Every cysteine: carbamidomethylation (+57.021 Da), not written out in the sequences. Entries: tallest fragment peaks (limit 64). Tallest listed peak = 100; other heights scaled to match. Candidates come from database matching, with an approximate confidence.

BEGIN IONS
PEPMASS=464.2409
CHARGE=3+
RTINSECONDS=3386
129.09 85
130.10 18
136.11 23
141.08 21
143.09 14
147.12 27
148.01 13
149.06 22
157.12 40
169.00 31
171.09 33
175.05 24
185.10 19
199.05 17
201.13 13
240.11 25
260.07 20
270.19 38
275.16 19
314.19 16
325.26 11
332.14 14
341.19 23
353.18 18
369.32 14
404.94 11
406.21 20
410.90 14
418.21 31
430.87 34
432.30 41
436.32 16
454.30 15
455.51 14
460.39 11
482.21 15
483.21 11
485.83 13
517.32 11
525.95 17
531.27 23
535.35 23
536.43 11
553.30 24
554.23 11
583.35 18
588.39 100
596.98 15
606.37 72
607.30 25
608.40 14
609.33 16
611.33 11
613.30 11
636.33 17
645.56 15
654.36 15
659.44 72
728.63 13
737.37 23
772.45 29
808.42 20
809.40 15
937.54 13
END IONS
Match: TPAALEAMAEMKK
Match confidence: confident, 99%
Also possible: none in contention
Theoretical neutral mass: 1389.6996 Da
Precursor error: +0.9 ppm
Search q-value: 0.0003
Precursor neutral mass: 1389.701 Da
Assigned peaks: y1 147.12; y2 275.16; y3 406.21; y4 535.35; y5 606.37; y6 737.37; y6++ 369.32; y7 808.42; y7++ 404.94; y8 937.54; y9++ 525.95; y11++ 596.98; y12++ 645.56; y12+++ 430.87; b2 199.05; b3 270.19; b4 341.19; b5 454.30; b6 583.35; b7 654.36; y1-H2O 129.09; a2 171.09; b7-H2O or y12-H2O++ 636.33; y5 M+1 607.30

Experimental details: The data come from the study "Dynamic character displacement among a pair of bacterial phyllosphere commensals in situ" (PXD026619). The study's record names Rhizobium sp. Leaf68 and Sphingomonas sp. Leaf257. The protein sample was treated with trypsin for digestion. Fragmentation was carried out by HCD, with Orbitrap Fusion as the instrument. MS2 resolution: low (0.5 m/z tolerance).